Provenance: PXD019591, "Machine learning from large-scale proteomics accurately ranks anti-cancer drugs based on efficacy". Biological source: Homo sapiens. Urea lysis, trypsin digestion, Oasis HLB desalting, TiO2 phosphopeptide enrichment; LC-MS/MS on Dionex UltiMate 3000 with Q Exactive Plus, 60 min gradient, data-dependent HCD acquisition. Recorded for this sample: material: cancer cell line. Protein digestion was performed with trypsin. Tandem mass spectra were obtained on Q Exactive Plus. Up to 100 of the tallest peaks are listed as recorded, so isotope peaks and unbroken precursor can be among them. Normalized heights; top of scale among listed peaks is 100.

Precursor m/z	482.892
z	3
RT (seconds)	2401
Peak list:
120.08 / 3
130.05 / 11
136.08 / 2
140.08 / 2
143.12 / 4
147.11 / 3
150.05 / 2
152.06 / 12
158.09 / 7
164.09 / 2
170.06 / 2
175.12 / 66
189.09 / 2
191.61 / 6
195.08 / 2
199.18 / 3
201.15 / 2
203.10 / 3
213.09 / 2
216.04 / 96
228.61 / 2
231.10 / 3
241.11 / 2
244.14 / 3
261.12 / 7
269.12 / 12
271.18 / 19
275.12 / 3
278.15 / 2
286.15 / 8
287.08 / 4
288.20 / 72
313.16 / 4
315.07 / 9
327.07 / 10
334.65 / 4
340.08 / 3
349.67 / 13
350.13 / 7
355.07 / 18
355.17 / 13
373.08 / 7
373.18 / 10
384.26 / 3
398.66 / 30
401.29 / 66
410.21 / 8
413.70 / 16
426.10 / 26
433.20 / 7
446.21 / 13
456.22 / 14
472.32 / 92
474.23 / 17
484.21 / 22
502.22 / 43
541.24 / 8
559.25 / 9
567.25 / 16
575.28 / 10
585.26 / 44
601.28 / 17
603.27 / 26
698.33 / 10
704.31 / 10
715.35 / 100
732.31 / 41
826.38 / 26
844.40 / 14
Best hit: ERSETEY[+79.9663]ALLR, probability 0.99
Formula: C58H96N17O24P
Calculated mass: 1445.6552 Da
Share of listed intensity explained: 78%
Cleavages seen: 9 of 10
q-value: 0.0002
Protein: Germinal center-associated signaling and motility-like protein (GCSAML, Q5JQS6)
Position in protein: 104-114
Organism: Homo sapiens
Peak assignments:
* 136.08 = imm. Y
* 158.09 = y1-17
* 175.12 = y1
* 201.15 = y3^2
* 203.10 = int ET-28
* 213.09 = int ET-18
* 216.04 = imm. Y(ph)
* 231.10 = int ET
* 244.14 = int RS
* 269.12 = b2-17
* 271.18 = y2-17
* 286.15 = b2
* 287.08 = int Y[+79.9663]A-28
* 288.20 = y2
* 315.07 = int Y[+79.9663]A
* 349.67 = y5-17^2
* 355.07 = int EY[+79.9663]-18
* 355.17 = b3-18
* 373.08 = int EY[+79.9663]
* 373.18 = b3
* 384.26 = y3-17
* 401.29 = y3
* 413.70 = y6-18^2
* 472.32 = y4
* 474.23 = a4
* 502.22 = b4
* 541.24 = int Y[+79.9663]ALL
* 575.28 = a5
* 585.26 = b5-18
* 603.27 = b5
* 698.33 = y5-17
* 704.31 = a6
* 715.35 = y5
* 732.31 = b6
* 826.38 = y6-18
* 844.40 = y6